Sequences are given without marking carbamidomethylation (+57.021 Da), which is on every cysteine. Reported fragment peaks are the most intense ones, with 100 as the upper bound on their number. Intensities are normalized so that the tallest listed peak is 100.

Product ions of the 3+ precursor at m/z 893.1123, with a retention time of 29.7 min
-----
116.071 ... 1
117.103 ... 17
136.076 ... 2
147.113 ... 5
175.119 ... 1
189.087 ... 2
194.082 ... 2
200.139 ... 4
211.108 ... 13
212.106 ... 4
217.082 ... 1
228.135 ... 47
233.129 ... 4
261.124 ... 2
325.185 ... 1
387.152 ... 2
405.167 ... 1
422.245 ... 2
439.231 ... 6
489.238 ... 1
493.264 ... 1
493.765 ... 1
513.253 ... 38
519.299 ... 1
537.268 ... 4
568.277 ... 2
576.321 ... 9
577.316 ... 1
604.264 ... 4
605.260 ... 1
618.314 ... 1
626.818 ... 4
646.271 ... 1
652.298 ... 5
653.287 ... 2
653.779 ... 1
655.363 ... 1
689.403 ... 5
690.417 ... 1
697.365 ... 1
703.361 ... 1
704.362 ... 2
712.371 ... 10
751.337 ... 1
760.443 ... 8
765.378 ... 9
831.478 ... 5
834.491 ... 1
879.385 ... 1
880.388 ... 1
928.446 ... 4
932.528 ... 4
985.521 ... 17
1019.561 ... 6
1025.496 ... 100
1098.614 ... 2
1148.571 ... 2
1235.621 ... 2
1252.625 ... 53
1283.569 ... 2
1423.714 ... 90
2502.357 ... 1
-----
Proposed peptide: (ac)-PSVFPLAPCSRSTSESTAALGCLVK [90%]
Mods: acetylation on the N-terminus; Monoisotopic mass: 2676.3251 Da; Error: -3.8 ppm; Intensity explained: 28%; Bond coverage: 11 of 24; Stretches of unproven order: P1-R11, S12-T13, C22-V24
Peak assignments: 147.113 y(1), 519.299 y(4), 576.321 y(5), 618.314 y(12) 2+, 689.403 y(6), 703.361 y(14)-H2O 2+, 760.443 y(7), 765.378 b(14) 2+, 831.478 y(8), 932.528 y(9), 1019.561 y(10), 1235.621 y(12), 1423.714 y(14)

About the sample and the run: Sample source (organism): Homo sapiens. Sample details: material: saliva; clinical group: healthy. MS/MS fragmentation: HCD.